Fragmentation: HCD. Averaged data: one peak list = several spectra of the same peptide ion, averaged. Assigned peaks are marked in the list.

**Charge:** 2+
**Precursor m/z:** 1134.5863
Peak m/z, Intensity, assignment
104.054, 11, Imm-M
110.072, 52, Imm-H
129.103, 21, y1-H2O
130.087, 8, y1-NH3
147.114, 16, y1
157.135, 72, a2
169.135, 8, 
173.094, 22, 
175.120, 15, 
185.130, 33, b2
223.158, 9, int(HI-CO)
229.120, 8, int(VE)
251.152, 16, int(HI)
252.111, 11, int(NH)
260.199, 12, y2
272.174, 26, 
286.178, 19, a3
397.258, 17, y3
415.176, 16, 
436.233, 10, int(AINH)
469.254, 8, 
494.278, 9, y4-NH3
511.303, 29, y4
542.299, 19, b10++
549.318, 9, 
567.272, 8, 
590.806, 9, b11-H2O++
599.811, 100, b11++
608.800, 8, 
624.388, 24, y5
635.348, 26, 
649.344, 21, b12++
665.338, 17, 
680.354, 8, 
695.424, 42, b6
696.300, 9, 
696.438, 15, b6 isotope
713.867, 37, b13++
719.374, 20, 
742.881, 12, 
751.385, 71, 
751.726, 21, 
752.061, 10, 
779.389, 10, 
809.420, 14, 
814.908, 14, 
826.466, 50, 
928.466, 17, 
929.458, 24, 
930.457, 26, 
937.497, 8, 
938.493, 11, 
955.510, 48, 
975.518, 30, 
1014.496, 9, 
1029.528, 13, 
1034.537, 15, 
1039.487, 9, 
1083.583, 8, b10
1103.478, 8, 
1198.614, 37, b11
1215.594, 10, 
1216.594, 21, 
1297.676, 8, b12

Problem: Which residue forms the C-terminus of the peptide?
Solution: K = lysine.

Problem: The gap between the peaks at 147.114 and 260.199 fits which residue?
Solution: It works out to 113.085, which fits leucine or isoleucine (L/I) (residue mass 113.084).

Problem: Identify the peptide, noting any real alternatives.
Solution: ALEKRPVSSDDVEM[Oxidation]AINHIK
ID confidence: confident

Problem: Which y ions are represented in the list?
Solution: y1, y2, y3, y4 and y5.

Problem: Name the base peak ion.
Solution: At m/z 599.811: b11++, corresponding to the first 11 residues (ALEKRPVSSDD), charge 2+.

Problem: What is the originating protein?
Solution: Transcriptional repressor NrdR (nrdR, P0A8D0), residues 73 to 92.

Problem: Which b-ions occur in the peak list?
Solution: b2, b6, b10, b11, b12 and b13.